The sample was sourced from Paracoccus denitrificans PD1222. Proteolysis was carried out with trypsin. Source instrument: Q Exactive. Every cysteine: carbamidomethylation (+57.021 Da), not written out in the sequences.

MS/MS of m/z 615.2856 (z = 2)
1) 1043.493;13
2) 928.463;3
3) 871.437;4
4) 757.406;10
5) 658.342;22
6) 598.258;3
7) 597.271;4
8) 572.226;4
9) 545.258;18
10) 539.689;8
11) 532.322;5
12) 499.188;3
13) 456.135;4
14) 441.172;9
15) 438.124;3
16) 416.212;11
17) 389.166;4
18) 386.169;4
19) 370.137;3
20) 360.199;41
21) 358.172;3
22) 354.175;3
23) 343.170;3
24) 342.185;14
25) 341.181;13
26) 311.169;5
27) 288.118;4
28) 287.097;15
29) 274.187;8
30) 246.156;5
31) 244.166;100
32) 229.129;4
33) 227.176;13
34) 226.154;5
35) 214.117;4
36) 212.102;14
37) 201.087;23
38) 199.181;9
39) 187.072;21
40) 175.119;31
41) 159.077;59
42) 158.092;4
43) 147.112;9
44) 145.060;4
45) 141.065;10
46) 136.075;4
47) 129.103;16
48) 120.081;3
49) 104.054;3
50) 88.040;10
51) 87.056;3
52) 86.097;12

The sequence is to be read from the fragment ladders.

The 2+ precursor ion, m/z 615.2856, has neutral mass 1228.557 Da.

The y-ion series, read from the C-terminus, with a start of 19.018 (water plus a proton):
y1 147.112: +128.094 = K
y2 244.166: +97.054 = P
y4 416.212: +172.046 = tentatively D + G, order unknown
y5 545.258: +129.046 = E
y6 658.342: +113.084 = L/I
y7 757.406: +99.064 = V
y8 871.437: +114.031 = N
y9 928.463: +57.026 = G
y10 1043.493: +115.030 = D
What remains between the final y ion and the whole peptide (MH+)? 186.07 = tentatively W, or A + D, or E + G, order unknown

b series, read from the N-terminus, starting from a proton (1.007):
b? 187.072: +186.065 = tentatively W, or A + D, or E + G, order unknown
b? 572.226: +385.154 = a gap, not read here

Partial sequence: <gap 186.065>DGNVLE<gap 172.046>PK. Each L may be isoleucine.

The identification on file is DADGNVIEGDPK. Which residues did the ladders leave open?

- DA: calculated 186.064, observed 186.065
- GD: calculated 172.048, observed 172.046
Peptide mass: 1228.557 Da (calculated).

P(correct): 99%
Peak labels: 147.112 = y1; 244.166 = y2; 416.212 = y4; 545.258 = y5; 658.342 = y6; 757.406 = y7; 871.437 = y8; 928.463 = y9; 1043.493 = y10; 187.072 = b2; 572.226 = b6; 129.103 = y1-H2O; 226.154 = y2-H2O; 341.181 = y3-H2O; 456.135 = b5-NH3; 88.040 = a1; 159.077 = a2; 214.117 = NV internal; 287.097 = DGN internal; 86.097 = immonium L/I; 87.056 = immonium N